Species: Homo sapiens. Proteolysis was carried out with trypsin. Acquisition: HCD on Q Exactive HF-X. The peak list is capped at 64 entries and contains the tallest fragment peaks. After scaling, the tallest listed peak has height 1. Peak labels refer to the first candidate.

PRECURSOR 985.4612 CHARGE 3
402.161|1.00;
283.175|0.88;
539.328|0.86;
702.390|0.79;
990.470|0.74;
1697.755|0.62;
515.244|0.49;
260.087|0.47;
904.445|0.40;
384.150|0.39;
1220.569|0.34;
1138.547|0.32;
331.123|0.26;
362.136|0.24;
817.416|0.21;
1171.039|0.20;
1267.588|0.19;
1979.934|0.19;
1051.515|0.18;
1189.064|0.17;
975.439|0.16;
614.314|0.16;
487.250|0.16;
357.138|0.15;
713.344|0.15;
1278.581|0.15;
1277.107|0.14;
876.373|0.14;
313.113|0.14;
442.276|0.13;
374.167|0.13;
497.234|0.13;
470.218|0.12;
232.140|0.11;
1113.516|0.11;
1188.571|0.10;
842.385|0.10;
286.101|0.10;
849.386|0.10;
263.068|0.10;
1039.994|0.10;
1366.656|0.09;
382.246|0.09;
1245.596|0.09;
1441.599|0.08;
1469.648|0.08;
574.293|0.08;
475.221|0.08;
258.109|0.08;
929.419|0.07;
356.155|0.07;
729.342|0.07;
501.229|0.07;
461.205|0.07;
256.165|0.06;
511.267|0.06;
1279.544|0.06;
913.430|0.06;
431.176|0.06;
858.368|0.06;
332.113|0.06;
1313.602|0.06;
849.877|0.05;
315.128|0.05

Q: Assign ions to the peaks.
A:
mz,ion
232.140,y2
256.165,internal AAI
258.109,internal DAA
260.087,b3
263.068,internal DM(ox)
283.175,internal PGK
313.113,b4-18
315.128,internal GDAA
331.123,b4
362.136,internal VDM(ox)
374.167,a5
382.246,internal VPGK
384.150,b5-18
402.161,b5
431.176,internal PMCV
442.276,y4
461.205,internal VDM(ox)V
475.221,internal IVDM(ox)
487.250,a6
497.234,b6-18
511.267,internal PGKPM
515.244,b6
539.328,y5
614.314,b7
702.390,y6
729.342,b8
817.416,y7
849.386,y15^2
858.368,b9-18
876.373,b9
904.445,y8
913.430,y16^2
975.439,b10
990.470,y18^2
1039.994,y19^2
1051.515,y9
1113.516,y20^2
1138.547,y10
1171.039,y21^2
1188.571,y22-64^2
1189.064,y22-64^2 13C
1220.569,y22^2
1267.588,y11
1277.107,y23^2
1366.656,y12
1697.755,y15
1979.934,y18

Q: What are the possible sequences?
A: {"SGDAAIVDM(ox)VPGKPMCVESFSDYPPLGR": "99%"}

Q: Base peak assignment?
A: The peak at m/z 402.161 is the ion b5, which here means the first 5 residues (SGDAA), charge 1+.

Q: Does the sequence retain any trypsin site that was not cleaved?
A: None present.

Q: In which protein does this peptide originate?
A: Elongation factor 1-alpha 1 (EEF1A1, P68104), residues 396 to 423; it is shared, with other genes numbering 1.